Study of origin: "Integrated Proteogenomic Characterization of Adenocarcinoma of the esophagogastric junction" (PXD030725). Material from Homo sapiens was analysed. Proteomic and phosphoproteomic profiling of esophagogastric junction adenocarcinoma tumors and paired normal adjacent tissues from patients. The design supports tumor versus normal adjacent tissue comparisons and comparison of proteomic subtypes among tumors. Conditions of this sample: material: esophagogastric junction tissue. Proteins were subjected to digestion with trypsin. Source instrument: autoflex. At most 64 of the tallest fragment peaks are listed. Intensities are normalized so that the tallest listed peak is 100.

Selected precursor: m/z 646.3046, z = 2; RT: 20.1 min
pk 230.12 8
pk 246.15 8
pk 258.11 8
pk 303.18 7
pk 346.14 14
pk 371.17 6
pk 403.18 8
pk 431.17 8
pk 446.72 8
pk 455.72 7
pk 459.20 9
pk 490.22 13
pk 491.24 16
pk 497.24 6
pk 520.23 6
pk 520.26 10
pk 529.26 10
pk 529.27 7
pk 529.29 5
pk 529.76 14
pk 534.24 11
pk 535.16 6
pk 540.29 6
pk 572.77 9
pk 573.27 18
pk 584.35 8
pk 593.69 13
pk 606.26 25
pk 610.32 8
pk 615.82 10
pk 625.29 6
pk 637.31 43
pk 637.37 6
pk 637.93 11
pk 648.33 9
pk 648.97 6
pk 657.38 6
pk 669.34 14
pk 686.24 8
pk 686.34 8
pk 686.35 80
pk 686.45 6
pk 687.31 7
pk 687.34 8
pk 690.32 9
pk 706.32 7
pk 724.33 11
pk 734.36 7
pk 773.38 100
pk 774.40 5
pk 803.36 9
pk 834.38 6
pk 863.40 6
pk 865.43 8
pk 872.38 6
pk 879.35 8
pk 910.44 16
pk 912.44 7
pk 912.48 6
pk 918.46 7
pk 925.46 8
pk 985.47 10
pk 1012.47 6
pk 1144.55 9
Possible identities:
1. FSFHSPSAQQR - 99%
Molecular formula: C57H82N18O17 | Calculated monoisotopic mass: 1290.6105 Da | Error: -12.3 ppm | Bonds covered: 6 of 10 | Protein: Kinesin-like protein KIF13B (KIF13B, Q9NQT8) | Organism: Homo sapiens | Measured neutral mass: 1290.595 Da | Residues the ladder does not order: P6-Q9, Q10-R11
Ions assigned: 773.38 is y7; 686.35 is y6; 637.31 is prec-H2O++; 606.26 is b5; 910.44 is y8; 669.34 is y6-NH3; 520.26 is y9-H2O++; 529.26 is y9++; 572.77 is y10++; 1144.55 is y10; 459.20 is internal-SFHS; 446.72 is y8-H2O++; 303.18 is y2; 455.72 is y8++